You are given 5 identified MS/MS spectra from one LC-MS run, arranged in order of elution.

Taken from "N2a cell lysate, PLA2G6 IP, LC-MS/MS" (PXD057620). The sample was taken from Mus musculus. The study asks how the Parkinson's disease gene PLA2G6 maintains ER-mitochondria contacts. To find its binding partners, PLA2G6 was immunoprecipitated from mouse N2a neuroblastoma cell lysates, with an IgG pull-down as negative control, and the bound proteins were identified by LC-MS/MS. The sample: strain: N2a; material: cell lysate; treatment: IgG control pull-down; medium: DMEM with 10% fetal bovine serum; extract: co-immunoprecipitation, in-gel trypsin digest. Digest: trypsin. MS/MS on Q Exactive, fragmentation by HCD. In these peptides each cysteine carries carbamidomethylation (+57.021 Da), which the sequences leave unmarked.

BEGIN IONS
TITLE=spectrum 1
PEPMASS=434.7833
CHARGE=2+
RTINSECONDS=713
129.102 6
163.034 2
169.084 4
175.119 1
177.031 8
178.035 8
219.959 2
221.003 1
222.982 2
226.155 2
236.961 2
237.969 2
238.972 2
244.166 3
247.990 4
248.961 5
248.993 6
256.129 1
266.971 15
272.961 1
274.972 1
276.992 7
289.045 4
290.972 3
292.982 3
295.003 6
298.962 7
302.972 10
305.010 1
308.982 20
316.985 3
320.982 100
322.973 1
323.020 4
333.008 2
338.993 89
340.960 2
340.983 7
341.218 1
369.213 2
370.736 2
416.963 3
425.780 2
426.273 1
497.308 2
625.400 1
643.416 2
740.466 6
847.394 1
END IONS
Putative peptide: KPSALKPK
Confidence in the match: probable
Also possible: none found
Explained peaks: 129.102 y1-H2O, 740.466 y7, 244.166 y2, 497.308 b5, 226.155 b2, 370.736 y7 2+, 643.416 y6, 425.780 precursor-H2O 2+, 625.400 b6, 426.273 precursor-NH3 2+

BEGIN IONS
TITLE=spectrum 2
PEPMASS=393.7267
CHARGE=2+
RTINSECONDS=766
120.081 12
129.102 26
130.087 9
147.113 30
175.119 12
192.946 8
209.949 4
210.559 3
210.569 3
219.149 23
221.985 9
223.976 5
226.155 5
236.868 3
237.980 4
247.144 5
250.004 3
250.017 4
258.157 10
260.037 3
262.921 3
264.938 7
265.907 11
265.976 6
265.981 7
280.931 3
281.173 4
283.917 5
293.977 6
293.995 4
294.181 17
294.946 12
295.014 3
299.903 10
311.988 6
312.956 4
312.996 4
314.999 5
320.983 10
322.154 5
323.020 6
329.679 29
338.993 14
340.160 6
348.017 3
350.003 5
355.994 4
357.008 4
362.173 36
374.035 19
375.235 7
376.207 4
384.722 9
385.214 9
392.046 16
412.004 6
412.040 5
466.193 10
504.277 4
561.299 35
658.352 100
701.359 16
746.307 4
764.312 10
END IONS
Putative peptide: KPGETVR
Confidence in the match: probable
Also possible: none found
Explained peaks: 658.352 y6, 561.299 y5, 329.679 y6 2+, 175.119 y1, 384.722 precursor-H2O 2+, 385.214 precursor-NH3 2+, 375.235 y3, 226.155 b2, 504.277 y4

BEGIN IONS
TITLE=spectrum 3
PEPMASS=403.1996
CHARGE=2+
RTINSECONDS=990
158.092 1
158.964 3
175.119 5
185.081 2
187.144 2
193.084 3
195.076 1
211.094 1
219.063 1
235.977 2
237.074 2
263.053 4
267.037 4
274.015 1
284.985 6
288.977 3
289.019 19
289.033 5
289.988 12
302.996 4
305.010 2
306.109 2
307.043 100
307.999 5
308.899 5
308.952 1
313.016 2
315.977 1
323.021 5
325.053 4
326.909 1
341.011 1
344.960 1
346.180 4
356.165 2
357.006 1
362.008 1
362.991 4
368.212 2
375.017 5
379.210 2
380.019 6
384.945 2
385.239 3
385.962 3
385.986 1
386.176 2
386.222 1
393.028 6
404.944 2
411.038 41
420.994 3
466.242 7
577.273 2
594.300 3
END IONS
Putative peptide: NPQSGFR
Confidence in the match: probable
Also possible: none found
Explained peaks: 466.242 y4, 175.119 y1, 346.180 y6 2+, 594.300 y5, 577.273 y5-NH3, 379.210 y3, 158.092 y1-NH3, 195.076 b2-NH3

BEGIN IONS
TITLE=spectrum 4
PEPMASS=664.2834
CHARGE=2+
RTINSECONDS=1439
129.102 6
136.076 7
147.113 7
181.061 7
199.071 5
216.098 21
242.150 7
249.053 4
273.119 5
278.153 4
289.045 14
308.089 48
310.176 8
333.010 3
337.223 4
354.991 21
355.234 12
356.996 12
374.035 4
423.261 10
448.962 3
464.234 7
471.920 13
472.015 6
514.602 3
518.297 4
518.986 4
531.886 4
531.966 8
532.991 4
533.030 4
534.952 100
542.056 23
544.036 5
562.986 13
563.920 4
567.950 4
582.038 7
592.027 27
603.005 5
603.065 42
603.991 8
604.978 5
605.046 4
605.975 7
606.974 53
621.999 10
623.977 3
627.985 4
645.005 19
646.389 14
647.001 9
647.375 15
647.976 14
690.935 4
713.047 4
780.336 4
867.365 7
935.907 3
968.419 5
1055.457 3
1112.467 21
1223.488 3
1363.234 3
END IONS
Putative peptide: SQGSTSNSDWMK
Confidence in the match: probable
Also possible: none found
Explained peaks: 216.098 b2, 1112.467 y10, 147.113 y1, 867.365 y7, 464.234 y3, 129.102 y1-H2O, 273.119 b3, 968.419 y8, 199.071 b2-NH3, 780.336 y6, 278.153 y2, 1055.457 y9, 1223.488 y11-NH3

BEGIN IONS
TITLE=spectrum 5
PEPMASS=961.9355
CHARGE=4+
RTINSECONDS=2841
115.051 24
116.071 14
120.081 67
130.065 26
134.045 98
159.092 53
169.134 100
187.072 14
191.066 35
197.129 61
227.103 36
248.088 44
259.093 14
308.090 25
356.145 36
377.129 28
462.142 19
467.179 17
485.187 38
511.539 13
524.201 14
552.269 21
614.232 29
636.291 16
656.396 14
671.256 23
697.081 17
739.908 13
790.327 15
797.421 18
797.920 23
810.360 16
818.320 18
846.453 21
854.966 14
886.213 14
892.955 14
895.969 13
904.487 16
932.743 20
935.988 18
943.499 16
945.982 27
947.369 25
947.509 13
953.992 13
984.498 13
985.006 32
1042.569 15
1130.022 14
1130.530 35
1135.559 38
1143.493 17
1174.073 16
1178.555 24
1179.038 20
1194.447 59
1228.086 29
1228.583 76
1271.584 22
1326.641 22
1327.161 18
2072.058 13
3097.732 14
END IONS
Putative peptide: VPPPVFYNKPPEIDITCWDADPVPEEEEGFEGGD
Confidence in the match: probable
Also possible: none found
Explained peaks: 169.134 a2, 134.045 y1, 1228.583 b21 2+ isotope, 120.081 imm(F), 197.129 b2, 1194.447 y11, 159.092 imm(W), 248.088 y3, 485.187 int PEEE, 356.145 int PEE, 191.066 y2, 614.232 int PEEEE, 1228.086 b21 2+, 377.129 y4, 671.256 int PEEEEG, 797.920 b14 2+ isotope, 552.269 int PPEID, 462.142 int CWD, 797.421 b14 2+, 904.487 b16 2+, 1042.569 b9, 524.201 y5, 895.969 b16-NH3 2+, 984.498 b17 2+, 739.908 b13 2+